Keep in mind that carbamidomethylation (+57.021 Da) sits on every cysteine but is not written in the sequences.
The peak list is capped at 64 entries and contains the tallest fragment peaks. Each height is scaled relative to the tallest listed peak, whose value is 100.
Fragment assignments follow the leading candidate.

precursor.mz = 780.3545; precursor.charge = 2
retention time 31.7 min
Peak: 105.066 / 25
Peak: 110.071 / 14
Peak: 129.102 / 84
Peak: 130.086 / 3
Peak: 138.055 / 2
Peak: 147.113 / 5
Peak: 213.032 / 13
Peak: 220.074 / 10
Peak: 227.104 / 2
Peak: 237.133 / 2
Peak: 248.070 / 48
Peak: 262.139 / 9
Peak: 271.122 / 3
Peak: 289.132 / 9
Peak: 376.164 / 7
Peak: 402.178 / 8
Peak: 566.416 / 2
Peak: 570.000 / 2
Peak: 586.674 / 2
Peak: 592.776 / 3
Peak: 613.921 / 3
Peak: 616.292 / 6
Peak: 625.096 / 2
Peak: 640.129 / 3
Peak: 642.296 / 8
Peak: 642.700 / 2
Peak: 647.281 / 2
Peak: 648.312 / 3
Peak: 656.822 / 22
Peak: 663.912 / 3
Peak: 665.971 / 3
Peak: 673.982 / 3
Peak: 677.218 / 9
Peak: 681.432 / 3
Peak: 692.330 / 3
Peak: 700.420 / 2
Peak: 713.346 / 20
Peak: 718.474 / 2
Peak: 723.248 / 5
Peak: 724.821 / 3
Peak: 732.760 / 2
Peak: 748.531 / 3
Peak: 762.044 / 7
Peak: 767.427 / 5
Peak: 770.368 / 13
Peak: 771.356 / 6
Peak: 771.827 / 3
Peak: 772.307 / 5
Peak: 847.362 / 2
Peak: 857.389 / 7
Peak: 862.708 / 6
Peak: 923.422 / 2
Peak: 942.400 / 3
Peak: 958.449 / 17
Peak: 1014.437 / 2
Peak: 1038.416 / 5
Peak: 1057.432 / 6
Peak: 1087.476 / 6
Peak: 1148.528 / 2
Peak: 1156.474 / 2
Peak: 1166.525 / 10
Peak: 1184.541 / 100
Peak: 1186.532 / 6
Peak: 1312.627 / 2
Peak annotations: 147.113: y1 +K | 262.139: y2 +D | 616.292: y5 +PQE | 713.346: y6 +P | 770.368: y7 +G | 958.449: y9 +TS | 1184.541: y11 +PE | 592.776: y11++ | 1312.627: y12 +K | 656.822: y12++ | 248.070: b2 +SC | 376.164: b3 +K | 847.362: b8 | 129.102: y1-H2O | 130.086: y1-NH3 | 1166.525: y11-H2O | 648.312: y12-NH3++ | 220.074: a2 | 227.104: internal PE | 289.132: internal CK
Peptide call: SCKPETSGPPQEDK (confidence 99%)
Mods: only the fixed ones
Elemental formula: C63H102N18O26S
Calculated monoisotopic mass: 1558.6933 Da
Intensity explained: 65%
Bond coverage: 8 of 13
Neutral mass: 1558.694 Da
Stretches of unproven order: S1-C2, P4-E5, T6-S7, P10-E12

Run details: Biological source: Homo sapiens. Sample details: material: ejaculated spermatozoa. Digestion enzyme: trypsin. Fragmentation was carried out by HCD.